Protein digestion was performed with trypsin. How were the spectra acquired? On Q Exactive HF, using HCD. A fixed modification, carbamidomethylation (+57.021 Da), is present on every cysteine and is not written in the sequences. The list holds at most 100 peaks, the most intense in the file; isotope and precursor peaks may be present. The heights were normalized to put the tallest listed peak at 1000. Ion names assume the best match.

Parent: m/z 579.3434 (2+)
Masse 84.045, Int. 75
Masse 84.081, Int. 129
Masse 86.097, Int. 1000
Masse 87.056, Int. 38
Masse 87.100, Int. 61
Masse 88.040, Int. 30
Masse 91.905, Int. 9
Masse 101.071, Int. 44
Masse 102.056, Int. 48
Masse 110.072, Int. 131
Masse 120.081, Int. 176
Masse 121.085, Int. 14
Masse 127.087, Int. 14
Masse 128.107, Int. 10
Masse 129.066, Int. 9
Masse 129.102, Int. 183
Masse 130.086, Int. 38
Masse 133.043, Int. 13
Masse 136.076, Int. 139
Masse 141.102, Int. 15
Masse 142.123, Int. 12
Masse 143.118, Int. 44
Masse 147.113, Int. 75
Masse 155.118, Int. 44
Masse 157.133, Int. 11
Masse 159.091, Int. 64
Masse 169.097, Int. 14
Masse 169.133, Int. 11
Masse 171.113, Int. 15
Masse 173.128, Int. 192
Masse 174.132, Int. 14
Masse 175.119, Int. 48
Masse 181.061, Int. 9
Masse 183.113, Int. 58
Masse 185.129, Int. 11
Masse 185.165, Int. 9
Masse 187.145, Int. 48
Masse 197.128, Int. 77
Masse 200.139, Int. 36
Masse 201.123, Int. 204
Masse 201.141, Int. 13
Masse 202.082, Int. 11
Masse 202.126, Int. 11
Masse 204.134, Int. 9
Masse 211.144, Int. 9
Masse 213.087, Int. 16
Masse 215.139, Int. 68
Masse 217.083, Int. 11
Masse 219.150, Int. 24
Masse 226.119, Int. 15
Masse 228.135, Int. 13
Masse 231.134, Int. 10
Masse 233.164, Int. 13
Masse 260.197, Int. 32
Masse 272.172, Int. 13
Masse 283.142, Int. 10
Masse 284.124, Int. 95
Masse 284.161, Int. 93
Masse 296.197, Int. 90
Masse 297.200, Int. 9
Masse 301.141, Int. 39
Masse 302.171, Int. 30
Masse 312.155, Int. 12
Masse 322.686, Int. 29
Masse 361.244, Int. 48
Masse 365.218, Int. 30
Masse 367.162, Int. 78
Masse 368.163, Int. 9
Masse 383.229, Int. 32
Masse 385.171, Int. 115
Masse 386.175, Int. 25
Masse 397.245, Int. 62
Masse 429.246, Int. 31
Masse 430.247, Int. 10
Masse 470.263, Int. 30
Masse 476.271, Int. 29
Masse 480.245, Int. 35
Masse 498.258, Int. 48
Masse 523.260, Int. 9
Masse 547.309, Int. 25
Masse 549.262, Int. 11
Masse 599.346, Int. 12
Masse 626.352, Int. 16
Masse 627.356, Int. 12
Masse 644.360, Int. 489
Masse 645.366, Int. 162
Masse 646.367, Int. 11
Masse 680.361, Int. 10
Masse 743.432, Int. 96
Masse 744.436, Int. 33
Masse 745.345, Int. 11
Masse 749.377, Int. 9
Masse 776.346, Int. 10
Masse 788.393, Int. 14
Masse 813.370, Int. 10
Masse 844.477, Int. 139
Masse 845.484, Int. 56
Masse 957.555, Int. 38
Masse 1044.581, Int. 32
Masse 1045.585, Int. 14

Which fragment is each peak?
immonium K-NH3 = 84.081, immonium L/I = 86.097, immonium L/I isotope = 87.100, immonium D = 88.040, y1-H2O = 129.102, y1-NH3 = 130.086, int(PA-CO) = 141.102, y1 = 147.113, int(PA) = 169.097, int(VP-CO) = 169.133, a2 = 173.128, a2 isotope = 174.132, b2-H2O = 183.113, int(IT-CO) = 187.145, int(VP) = 197.128, b2 = 201.123, b2 isotope = 202.126, int(IT) = 215.139, int(DT) = 217.083, y2 = 260.197, int(PAD) = 284.124, int(SIT-H2O) = 284.161, b3-H2O = 296.197, b3-H2O isotope = 297.200, int(SIT) = 302.171, y6++ = 322.686, y3 = 361.244, int(PADT) = 385.171, int(PADT) isotope = 386.175, b4-H2O = 397.245, y4 = 476.271, int(PADTI) = 498.258, y5 = 547.309, y6-H2O = 626.352, y6-H2O isotope = 627.356, y6 = 644.360, y6 isotope = 645.366, y6 2nd isotope = 646.367, y7 = 743.432, y7 isotope = 744.436, y8 = 844.477, y8 isotope = 845.484, y9 = 957.555

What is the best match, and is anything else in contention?
  LSITVPADTIK: 0.99

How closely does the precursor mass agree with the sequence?
Theory gives m/z 579.3424; the error is then +1.6 ppm.

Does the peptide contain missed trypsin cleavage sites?
No.

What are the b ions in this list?
b2.